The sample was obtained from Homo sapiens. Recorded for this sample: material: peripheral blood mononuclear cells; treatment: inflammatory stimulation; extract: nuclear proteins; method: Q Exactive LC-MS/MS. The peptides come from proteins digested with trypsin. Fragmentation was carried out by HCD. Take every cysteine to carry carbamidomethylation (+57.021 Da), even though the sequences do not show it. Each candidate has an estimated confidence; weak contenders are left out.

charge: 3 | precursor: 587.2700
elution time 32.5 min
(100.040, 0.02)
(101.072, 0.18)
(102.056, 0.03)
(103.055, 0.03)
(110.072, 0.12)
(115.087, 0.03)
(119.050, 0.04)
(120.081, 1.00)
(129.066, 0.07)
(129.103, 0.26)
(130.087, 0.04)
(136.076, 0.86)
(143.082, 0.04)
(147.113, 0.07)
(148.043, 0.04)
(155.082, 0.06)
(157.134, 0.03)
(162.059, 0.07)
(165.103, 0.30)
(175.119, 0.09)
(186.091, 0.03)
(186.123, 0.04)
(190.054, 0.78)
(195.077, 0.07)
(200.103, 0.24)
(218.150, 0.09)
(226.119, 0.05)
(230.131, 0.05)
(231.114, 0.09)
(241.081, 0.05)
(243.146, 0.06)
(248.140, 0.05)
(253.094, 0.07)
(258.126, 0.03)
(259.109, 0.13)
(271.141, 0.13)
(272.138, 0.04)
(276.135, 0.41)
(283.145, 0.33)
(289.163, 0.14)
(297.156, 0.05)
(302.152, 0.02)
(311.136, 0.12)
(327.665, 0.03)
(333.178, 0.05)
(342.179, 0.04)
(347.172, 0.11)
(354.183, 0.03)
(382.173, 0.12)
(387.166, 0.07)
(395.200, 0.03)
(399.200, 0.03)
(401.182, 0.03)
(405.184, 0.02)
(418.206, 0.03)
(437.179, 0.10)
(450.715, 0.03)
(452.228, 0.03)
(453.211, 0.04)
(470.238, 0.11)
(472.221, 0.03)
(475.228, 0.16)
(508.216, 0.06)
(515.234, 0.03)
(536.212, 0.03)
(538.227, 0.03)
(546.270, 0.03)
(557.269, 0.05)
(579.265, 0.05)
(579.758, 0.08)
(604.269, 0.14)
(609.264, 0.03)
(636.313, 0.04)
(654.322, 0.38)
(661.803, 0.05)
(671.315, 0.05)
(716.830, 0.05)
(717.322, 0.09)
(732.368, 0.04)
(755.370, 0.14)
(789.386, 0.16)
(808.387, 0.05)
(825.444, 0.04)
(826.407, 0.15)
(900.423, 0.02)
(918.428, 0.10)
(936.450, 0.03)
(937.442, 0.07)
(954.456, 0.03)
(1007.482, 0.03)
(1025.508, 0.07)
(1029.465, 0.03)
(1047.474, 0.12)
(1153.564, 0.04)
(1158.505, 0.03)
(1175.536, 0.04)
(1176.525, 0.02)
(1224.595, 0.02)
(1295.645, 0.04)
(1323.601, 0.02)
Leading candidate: [Acetyl]-M[Oxidation]FQAAGAAQATPSHDAK 0.90
PTMs: acetylation on the N-terminus and oxidation on M1 | Formula: C74H114N22O26S | Calculated monoisotopic mass: 1758.7995 Da | Precursor mass error: -6.4 ppm | Explained intensity: 47% | Bond coverage: 13 of 16 | From protein: LIM domain-containing protein 2 (LIMD2, Q9BT23) | Organism: Homo sapiens | Measured neutral mass: 1758.788 Da | Order not shown by the fragments: F2-Q3, G6-A7, A8-Q9
Annotated peaks: immonium F = 120.081, b1 = 190.054, y6 = 654.322, y1-H2O = 129.103, internal AAG = 200.103, immonium Q = 101.072, y8 = 826.407, y7 = 755.370, internal QAA = 271.141, immonium H = 110.072, internal FQA = 347.172, y4 = 470.238, internal PSHD = 437.179, y2 = 218.150, y9-NH3 = 937.442, y1 = 147.113, y10 = 1025.508, a1 = 162.059, internal PSHDA = 508.216, y3 = 333.178, y5 = 557.269, b7-CH4SO = 671.315, y6-H2O = 636.313, y4-NH3 = 453.211, y1-NH3 = 130.087, y12 = 1153.564, internal AAQA = 342.179, y14 = 1295.645, b4-CH4SO = 472.221, y9-H2O = 936.450, b3-CH4SO = 401.182, internal FQAA = 418.206, y6^2 = 327.665, y4-H2O = 452.228, y13 = 1224.595